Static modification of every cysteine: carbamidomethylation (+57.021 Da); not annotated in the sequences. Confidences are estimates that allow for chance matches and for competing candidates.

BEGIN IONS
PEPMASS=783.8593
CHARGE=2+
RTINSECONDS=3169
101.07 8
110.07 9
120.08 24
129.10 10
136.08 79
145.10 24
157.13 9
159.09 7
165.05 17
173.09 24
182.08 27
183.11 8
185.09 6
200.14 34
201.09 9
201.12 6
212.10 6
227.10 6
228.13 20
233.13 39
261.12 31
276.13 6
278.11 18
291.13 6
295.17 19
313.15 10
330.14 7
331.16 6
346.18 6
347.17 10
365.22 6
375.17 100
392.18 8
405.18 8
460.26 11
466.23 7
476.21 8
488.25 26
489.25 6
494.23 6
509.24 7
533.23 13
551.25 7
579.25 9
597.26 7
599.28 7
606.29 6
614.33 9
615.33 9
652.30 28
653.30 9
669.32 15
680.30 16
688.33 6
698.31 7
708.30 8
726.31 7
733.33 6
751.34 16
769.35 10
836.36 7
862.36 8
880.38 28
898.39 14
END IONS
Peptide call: TATGYGFAEPYNLY
Estimated confidence: 0.99
Modifications: none
Monoisotopic mass: 1565.7038 Da
Precursor error: +0.1 ppm
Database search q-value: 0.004
Protein: Phosphatidylinositol 3-kinase regulatory subunit alpha (PIK3R1, P27986)
Protein positions: 675-688
Precursor neutral mass: 1565.704 Da
Termini: one end was not made by the enzyme
Order not fixed by the main ion series: T1-A2, T3-G4, P10-N12
Fragment annotation: Imm-F (120.08) | Imm-Y (136.08) | a2 (145.10) | b2 (173.09) | y1 (182.08) | internal NL-CO (200.14) | internal AE (201.09) | internal EP (227.10) | internal NL (228.13) | internal PY-CO (233.13) | internal PY (261.12) | internal GFA (276.13) | internal YN (278.11) | y2 (295.17) | b4-H2O (313.15) | b4 (331.16) | internal PYN (375.17) | y3-NH3 (392.18) | internal GFAE (405.18) | a5 (466.23) | b5-H2O (476.21) | internal PYNL (488.25) | b5 (494.23) | b6-H2O (533.23) | b6 (551.25) | y5-NH3 (652.30) | y5 (669.32) | b7-H2O (680.30) | b7 (698.31) | b8-H2O (751.34) | b8 (769.35) | b9-H2O (880.38) | b9 (898.39)

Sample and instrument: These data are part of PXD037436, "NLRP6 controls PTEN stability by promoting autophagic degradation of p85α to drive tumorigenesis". Species: Homo sapiens. Recorded for this sample: treatment: Flag-p85α plasmid transfection; extract: anti-Flag immunoprecipitation, SDS-PAGE in-gel digest. The peptides result from digestion with trypsin. Fragmentation: HCD; instrument: Q Exactive.